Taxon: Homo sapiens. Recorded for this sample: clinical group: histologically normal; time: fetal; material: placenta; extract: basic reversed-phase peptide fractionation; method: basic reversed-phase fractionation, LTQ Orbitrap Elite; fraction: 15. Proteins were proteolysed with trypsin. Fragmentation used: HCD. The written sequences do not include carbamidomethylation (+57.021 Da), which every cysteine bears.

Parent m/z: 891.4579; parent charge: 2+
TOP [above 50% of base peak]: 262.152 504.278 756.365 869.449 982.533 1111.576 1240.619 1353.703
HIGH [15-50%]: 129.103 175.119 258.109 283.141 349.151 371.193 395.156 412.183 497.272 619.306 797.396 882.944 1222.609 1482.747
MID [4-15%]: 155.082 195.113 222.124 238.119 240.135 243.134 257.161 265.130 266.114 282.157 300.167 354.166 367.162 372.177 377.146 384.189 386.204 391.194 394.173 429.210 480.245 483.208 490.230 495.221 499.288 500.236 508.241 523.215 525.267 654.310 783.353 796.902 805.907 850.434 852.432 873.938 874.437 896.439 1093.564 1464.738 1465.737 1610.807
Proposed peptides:
1. (carb)-KQELEEILHDLESR 99%
PTMs: carbamylation on the N-terminus
Chemical formula: C75H124N22O28
Calculated monoisotopic mass: 1780.8955 Da
Precursor error: +3.2 ppm
Backbone bonds with an ion: 13 of 13
Protein: Myosin-10 (MYH10, P35580)
Position in protein: 917-930
Species: Homo sapiens
Neutral mass: 1780.901 Da
Peak annotations: y1 175.12; y2 262.15; y3 391.19; y4 504.28; y5 619.31; y6 756.37; y7 869.45; y8 982.53; y9 1111.58; y10 1240.62; y11 1353.70; y12 1482.75; y13 1610.81; y13 2+ 805.91; b2 300.17; b3 429.21; y9-H2O 1093.56; y10-H2O 1222.61; y12-H2O 1464.74; y13-H2O 2+ 796.90; y13-NH3 2+ 797.40; b2-H2O 282.16; b2-NH3 283.14; b3-NH3 412.18; b4-NH3 525.27; b5-NH3 654.31; b6-NH3 783.35; b7-NH3 896.44; precursor-NH3 2+ 882.94; internal EL 243.13; internal QE 258.11; internal ELE-H2O 354.17; internal QEL 371.19; internal ELE 372.18; internal HDLE 495.22; internal QELE 500.24; y12-H2O isotope 1465.74